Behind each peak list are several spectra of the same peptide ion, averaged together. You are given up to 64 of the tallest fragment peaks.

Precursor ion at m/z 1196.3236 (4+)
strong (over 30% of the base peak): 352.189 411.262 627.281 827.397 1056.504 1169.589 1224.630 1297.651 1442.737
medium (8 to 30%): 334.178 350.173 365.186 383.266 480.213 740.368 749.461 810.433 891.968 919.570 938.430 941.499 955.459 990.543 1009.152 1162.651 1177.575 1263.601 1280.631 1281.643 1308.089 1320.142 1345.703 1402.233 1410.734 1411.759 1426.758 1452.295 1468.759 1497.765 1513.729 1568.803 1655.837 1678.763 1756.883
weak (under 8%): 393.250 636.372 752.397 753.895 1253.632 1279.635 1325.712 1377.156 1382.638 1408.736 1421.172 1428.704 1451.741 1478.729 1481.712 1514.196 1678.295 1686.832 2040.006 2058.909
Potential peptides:
#1 SPLLPQLGLGADYTYSN(+0.98)GYRDAN(+0.98)GINSN(+0.98)ATSASLQLTQSIFDMSK - 0.50
#2 SPLLPQLGLGADYTYSN(+0.98)GYRDAN(+0.98)GIN(+0.98)SNATSASLQLTQSIFDMSK - 0.45
Protein match: Outer membrane protein TolC (tolC, P02930) | Position in protein: 58-102 | Organism: Escherichia coli
Interpreted peaks, taking the likeliest candidate:
  1056.504 y9
  1169.589 y10
  1297.651 y11
  411.262 b4
  627.281 y5
  827.397 y7
  1497.765 y13
  1411.759 y12 isotope
  480.213 y4
  955.459 y8
  1281.643 y11-NH3 isotope
  1280.631 y11-NH3
  383.266 a4
  1410.734 y12
  1320.142 b25++
  365.186 y3
  740.368 y6
  749.461 b7
  938.430 y8-NH3
  1655.837 y15
  919.570 b9
  1162.651 b12
  1177.575 b22++
  1568.803 y14
  1756.883 y16
  1678.763 y31++
  1263.601 b24++
  1426.758 b14
  1377.156 b26++
  1325.712 b13
  636.372 b6
  1408.736 b14-H2O
  393.250 b4-H2O
  1279.635 y11-H2O

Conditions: Sample source (organism): Escherichia coli. Fragment ions were generated by HCD.